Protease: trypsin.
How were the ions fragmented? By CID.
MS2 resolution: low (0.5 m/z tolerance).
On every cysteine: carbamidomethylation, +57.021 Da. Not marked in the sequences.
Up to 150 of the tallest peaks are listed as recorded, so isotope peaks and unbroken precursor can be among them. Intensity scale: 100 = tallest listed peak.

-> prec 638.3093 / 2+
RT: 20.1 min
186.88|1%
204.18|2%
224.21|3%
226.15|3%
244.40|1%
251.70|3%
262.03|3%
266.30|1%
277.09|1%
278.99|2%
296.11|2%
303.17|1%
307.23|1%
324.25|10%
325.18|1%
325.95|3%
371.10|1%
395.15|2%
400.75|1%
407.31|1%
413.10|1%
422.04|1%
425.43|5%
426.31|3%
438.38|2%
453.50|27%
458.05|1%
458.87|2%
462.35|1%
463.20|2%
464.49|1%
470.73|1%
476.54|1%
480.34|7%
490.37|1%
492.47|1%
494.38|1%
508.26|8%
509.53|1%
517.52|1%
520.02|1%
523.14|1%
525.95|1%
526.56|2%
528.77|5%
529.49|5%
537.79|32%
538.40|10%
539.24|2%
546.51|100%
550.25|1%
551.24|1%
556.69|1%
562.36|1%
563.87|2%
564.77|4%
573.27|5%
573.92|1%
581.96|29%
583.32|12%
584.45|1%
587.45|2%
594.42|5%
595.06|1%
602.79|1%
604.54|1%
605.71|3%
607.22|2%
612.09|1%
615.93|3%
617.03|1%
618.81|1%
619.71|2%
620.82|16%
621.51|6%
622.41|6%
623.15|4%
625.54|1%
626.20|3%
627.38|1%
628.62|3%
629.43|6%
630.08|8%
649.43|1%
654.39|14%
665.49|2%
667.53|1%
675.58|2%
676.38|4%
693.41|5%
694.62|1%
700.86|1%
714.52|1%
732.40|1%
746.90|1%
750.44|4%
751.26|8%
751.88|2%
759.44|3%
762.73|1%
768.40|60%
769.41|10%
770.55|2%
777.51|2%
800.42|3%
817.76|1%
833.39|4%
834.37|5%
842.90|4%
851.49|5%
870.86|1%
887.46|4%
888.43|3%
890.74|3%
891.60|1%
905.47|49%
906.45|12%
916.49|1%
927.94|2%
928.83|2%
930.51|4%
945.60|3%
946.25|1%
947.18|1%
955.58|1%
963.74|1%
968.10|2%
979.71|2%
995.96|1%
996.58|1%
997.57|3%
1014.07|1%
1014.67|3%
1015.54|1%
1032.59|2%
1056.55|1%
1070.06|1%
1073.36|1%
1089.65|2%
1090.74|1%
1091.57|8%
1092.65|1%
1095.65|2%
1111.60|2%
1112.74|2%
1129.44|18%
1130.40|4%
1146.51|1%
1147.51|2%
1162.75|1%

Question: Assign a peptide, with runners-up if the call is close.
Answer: LAWHNAGTYDK
Chance of being right: 99%
Alternatives: none

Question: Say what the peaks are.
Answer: y(8)++ (453.50); a(4) (480.34); y(9)++ (546.51); y(10)++ (581.96); y(5) (583.32); y(5) 13C (584.45); parent-H2O++ (629.43); y(6) (654.39); b(6)-NH3 (676.38); b(6) (693.41); y(7) (768.40); y(7) 13C (769.41); b(8)-H2O (833.39); b(8)-NH3 (834.37); b(8) (851.49); y(8)-H2O (887.46); y(8) (905.47); y(8) 13C (906.45); b(9)-NH3 (997.57); b(9) (1014.67); b(9) 13C (1015.54); y(9) (1091.57); y(9) 13C (1092.65); b(10) (1129.44); b(10) 13C (1130.40)

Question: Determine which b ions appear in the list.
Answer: b6, b8, b9 and b10.

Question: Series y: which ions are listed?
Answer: y5, y6, y7, y8, y9 and y10.

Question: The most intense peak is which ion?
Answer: The peak at m/z 546.51 is y(9)++: the last 9 residues (WHNAGTYDK), charge 2+.

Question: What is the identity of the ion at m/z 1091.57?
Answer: The peak at m/z 1091.57 is assigned to y(9), which represents the last 9 residues (WHNAGTYDK), charge 1+.